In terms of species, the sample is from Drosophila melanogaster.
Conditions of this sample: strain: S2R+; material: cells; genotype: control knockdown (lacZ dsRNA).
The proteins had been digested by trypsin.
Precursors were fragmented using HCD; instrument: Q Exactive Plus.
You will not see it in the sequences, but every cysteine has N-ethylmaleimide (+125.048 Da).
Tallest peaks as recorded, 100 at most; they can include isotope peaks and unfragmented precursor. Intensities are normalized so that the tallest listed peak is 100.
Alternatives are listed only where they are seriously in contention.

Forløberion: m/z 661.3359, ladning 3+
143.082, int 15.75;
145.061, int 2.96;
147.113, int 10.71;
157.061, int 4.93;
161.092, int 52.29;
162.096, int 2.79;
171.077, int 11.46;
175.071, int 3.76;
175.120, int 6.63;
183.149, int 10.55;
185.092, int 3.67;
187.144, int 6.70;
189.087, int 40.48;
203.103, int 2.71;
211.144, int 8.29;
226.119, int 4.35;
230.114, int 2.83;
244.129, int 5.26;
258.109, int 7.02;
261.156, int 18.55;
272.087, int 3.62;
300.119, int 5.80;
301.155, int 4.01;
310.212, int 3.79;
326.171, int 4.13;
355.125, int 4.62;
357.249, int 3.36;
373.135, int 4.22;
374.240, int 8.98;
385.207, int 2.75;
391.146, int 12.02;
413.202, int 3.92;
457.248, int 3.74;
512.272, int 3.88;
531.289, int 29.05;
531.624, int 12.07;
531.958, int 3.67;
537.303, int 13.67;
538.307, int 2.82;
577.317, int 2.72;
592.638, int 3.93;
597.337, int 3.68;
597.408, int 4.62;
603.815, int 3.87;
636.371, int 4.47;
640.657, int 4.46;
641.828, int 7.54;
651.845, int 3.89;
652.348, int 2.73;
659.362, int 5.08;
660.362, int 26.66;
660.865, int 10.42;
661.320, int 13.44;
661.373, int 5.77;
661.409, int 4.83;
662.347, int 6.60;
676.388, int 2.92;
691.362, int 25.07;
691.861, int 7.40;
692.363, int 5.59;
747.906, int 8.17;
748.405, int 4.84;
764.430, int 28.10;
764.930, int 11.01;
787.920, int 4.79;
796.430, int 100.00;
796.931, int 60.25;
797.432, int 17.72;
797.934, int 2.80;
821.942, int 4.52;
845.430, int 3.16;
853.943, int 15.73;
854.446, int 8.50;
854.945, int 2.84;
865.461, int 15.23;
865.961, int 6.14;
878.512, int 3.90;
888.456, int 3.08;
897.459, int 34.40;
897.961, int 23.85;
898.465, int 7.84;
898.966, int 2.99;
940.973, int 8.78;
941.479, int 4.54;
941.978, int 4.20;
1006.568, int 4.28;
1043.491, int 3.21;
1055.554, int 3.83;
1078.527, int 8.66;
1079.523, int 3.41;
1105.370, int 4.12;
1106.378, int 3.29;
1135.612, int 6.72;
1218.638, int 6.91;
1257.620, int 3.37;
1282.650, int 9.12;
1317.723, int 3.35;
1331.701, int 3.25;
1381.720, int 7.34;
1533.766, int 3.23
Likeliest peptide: TSSDPIVM(ox)EQNKVYLNK (confidence 99%)
Mods: oxidation on M8 | Elemental formula: C85H140N22O30S | Mass error: +1.6 ppm | Intensity explained: 74% | Precursor neutral mass: 1980.986 Da | Order not fixed by the main ion series: N11-K12
Fragment assignments: y1 147.113, SS-H2O internal 157.061, a2 161.092, a2 isotope 162.096, b2-H2O 171.077, SS internal 175.071, PI-CO internal 183.149, b2 189.087, PI internal 211.144, y2-NH3 244.129, b3-H2O 258.109, y2 261.156, SDP internal 300.119, PIV internal 310.212, DPI internal 326.171, b4-H2O 373.135, y3 374.240, b4 391.146, SDPI internal 413.202, PIVM(ox) internal 457.248, y4 537.303, y4 isotope 538.307, y5 636.371, y10++ 641.828, y11-CH4SO++ 659.362, y11++ 691.362, y11++ isotope 691.861, y11++ 2nd isotope 692.363, y12++ 747.906, y12++ isotope 748.405, y13-CH4SO++ 764.430, y13-CH4SO++ isotope 764.930, y13-NH3++ 787.920, y13++ 796.430, y13++ isotope 796.931, y13++ 2nd isotope 797.432, y13++ 3rd isotope 797.934, y14-CH4SO++ 821.942, y14-NH3++ 845.430, y14++ 853.943, y14++ isotope 854.446, y14++ 2nd isotope 854.945, y15-CH4SO++ 865.461, y15-CH4SO++ isotope 865.961, y7 878.512, y15-H2O++ 888.456, y15++ 897.459, y15++ isotope 897.961, y15++ 2nd isotope 898.465, y15++ 3rd isotope 898.966, y16++ 940.973, y16++ isotope 941.479, y16++ 2nd isotope 941.978, y8 1006.568, y9 1135.612, y10 1282.650, y11-CH4SO 1317.723, y11 1381.720